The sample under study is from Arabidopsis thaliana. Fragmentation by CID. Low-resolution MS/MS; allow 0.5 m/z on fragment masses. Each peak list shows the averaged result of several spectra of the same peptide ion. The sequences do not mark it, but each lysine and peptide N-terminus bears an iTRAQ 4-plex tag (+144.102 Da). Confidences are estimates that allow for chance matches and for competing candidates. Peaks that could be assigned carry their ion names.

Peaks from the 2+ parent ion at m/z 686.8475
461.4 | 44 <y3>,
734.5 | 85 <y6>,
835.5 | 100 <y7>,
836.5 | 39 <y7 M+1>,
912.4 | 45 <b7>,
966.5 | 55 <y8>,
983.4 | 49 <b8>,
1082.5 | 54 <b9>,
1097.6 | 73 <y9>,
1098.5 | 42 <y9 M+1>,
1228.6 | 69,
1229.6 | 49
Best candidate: MMMTSGEAVK
Match probability: 99%
PTMs: only the fixed ones
Share of listed intensity explained: 83%
Order taken from the database: S5-E7